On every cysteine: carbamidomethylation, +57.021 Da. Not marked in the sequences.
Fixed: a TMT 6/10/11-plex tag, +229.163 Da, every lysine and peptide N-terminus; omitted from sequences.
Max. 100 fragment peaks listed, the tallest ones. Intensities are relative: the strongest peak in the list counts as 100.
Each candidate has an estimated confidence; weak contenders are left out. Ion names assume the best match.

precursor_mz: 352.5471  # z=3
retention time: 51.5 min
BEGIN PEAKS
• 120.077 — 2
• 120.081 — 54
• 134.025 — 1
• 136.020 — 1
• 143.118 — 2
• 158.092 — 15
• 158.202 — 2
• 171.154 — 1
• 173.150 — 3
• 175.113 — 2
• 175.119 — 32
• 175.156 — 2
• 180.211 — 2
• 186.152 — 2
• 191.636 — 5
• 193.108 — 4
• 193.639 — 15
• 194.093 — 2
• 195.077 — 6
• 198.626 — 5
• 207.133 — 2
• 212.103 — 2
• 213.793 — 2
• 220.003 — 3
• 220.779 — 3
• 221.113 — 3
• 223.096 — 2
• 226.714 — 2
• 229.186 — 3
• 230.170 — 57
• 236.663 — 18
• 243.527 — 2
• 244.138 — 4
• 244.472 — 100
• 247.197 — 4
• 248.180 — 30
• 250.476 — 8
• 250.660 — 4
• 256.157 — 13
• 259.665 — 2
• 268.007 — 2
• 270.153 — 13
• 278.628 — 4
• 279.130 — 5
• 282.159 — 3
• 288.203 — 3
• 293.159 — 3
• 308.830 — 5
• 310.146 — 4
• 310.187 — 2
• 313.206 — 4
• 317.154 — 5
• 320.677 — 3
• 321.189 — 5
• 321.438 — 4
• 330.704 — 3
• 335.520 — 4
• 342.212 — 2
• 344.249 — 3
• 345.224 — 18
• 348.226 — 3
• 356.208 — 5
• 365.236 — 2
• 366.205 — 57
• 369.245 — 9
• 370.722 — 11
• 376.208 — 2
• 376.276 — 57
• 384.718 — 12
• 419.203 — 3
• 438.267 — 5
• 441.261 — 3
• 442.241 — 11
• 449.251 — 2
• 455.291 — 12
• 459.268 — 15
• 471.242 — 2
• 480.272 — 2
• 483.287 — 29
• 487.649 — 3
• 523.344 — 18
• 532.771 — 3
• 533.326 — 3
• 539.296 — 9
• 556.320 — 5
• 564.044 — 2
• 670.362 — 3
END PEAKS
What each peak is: 175.119 (y1), 288.203 (y2), 345.224 (y3), 459.268 (y4), 556.320 (y5), 670.362 (y6), 193.639 (b1(2+)), 250.660 (b2(2+)), 356.208 (b4(2+)), 384.718 (b5(2+)), 441.261 (b6(2+)), 158.092 (y1-17), 442.241 (y4-17), 539.296 (y5-17), 270.153 (y5-17(2+)), 483.287 (b2-17), 376.208 (b5-17(2+)), 230.170 (intact tag)
Peptide: RNPNGIR [0.99]
Elemental formula: C41[13C]4H79N16[15N]O12; Theoretical neutral mass: 1054.6199 Da; Bonds covered: 6 of 6; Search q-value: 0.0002; Protein match: Kynureninase (KYNU, Q16719); Protein positions: 428-434; Protein's organism: Homo sapiens; Observed mass: 1054.619 Da; Residues the ladder does not order: none

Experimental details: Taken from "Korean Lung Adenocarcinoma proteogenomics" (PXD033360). Taxon: Homo sapiens. Conditions of this sample: material: lung tissue; clinical group: never-smoker lung adenocarcinoma without EGFR or ALK alteration; extract: tryptic peptides, high-pH reversed-phase fraction, global proteome; fraction: 4. The proteins were cleaved with trypsin. Precursors were fragmented using HCD; instrument: Q Exactive.